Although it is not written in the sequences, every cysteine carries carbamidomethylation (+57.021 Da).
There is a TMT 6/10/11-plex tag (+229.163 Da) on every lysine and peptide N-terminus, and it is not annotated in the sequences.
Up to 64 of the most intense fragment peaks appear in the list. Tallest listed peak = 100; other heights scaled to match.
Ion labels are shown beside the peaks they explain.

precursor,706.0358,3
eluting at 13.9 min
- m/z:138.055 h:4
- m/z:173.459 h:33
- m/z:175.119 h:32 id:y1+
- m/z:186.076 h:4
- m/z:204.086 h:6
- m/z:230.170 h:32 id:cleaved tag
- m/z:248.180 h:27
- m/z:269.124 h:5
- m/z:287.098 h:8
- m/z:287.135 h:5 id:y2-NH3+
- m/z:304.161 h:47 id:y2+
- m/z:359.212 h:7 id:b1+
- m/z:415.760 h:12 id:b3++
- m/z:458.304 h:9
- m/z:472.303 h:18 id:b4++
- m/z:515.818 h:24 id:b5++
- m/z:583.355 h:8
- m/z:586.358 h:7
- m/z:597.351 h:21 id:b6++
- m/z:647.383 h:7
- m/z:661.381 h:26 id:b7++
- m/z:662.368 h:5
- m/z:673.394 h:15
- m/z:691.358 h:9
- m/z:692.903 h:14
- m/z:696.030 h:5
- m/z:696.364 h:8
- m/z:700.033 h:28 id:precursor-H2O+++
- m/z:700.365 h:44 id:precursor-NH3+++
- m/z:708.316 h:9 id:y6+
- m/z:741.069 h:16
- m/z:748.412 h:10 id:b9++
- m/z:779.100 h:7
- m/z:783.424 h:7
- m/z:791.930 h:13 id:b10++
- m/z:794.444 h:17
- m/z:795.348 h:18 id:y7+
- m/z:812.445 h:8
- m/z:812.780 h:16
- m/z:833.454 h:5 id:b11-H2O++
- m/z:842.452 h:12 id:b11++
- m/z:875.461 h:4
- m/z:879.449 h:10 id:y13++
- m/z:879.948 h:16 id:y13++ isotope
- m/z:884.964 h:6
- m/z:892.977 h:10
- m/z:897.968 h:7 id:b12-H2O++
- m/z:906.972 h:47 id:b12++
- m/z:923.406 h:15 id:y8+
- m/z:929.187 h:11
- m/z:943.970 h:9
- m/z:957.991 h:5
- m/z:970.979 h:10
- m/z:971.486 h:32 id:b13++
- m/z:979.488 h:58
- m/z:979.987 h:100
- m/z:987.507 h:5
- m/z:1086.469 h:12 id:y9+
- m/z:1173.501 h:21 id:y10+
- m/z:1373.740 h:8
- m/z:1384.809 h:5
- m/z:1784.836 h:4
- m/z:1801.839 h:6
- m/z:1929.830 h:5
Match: ENKISYQSSSTEER [0.99]
Formula: C83[13C]8H148N22[15N]2O33
Theoretical neutral mass: 2115.0850 Da
Error: +0.3 ppm
Intensity explained: 52%
Cleavages seen: 12 of 13
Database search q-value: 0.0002
Taxon: Homo sapiens

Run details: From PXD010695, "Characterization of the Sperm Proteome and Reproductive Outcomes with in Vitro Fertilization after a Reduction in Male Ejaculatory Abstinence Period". In terms of species, the sample is from Homo sapiens. Experimental condition: material: sperm from semen; clinical group: normal. The sample was digested using trypsin. Instrument: Orbitrap Fusion, HCD.